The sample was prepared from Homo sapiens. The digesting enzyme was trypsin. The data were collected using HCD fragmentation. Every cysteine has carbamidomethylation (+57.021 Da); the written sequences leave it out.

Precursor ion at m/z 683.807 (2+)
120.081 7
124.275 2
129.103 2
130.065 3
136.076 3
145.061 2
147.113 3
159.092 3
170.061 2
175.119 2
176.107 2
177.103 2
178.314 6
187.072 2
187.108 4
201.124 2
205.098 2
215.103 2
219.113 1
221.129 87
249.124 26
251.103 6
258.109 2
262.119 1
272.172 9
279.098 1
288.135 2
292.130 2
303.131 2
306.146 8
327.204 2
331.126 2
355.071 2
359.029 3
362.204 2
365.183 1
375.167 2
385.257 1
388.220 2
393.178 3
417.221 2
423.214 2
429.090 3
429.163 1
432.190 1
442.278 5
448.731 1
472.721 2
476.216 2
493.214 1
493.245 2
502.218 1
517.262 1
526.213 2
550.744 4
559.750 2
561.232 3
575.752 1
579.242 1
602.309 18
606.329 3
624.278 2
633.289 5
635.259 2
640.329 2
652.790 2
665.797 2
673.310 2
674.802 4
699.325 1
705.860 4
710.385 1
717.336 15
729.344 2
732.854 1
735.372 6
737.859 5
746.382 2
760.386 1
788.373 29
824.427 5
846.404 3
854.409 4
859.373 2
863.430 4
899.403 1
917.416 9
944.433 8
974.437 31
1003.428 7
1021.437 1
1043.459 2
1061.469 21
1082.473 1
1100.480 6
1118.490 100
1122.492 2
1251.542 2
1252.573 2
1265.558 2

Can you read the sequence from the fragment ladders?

The precursor ion at m/z 683.807 carries charge 2+, so its neutral mass is 1365.599 Da.

The y ladder begins at 19.018 (water plus a proton) and is read from the C-terminus:
y2 272.172: +253.154 = possibly P + R
y3 385.257: +113.085 = L/I
y4 442.278: +57.021 = G
y5 602.309: +160.031 = C(+57.02)
y6 717.336: +115.027 = D
y7 788.373: +71.037 = A
y8 917.416: +129.043 = E
y9 974.437: +57.021 = G
y10 1061.469: +87.032 = S
y11 1118.490: +57.021 = G
y12 1265.558: +147.068 = F
Subtract the last y ion from the whole peptide (MH+): 101.05 = T

The b series goes from the N-terminus, and its starting value is a proton (1.007):
b2 249.124: +248.117 = possibly F + T
b3 306.146: +57.022 = G
b4 393.178: +87.032 = S
b ion 579.242: +186.064 = possibly W, or A + D, or E + G
b ion 1251.542: +672.300 = residues left unassigned
Difference between MH+ less water and the last b ion: 97.05 = P

Between the cleavages of b 1251.542 and y 272.172, by the precursor mass: 156.10 = R

The peptide assignment is TFGSGEADCGLRP, for which the calculated mass is 1365.598 Da. The mass differences alone cannot distinguish L from I.

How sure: near certain
Annotation:
120.081	F immonium
145.061	GS internal
177.103	FG-CO internal
187.072	GE internal
205.098	FG internal
221.129	a2
249.124	b2
258.109	GEA internal
272.172	y2
288.135	b3-H2O
292.130	FGS internal
306.146	b3
331.126	GSGE internal
365.183	a4
375.167	b4-H2O
385.257	y3
393.178	b4
432.190	b5-H2O
442.278	y4
550.744	y11-H2O^2+
559.750	y11^2+
561.232	b6-H2O
579.242	b6
602.309	y5
624.278	y12-H2O^2+
633.289	y12^2+
674.802	precursor-H2O^2+
699.325	y6-H2O
717.336	y6
788.373	y7
899.403	y8-H2O
917.416	y8
974.437	y9
1043.459	y10-H2O
1061.469	y10
1100.480	y11-H2O
1118.490	y11
1251.542	b12
1265.558	y12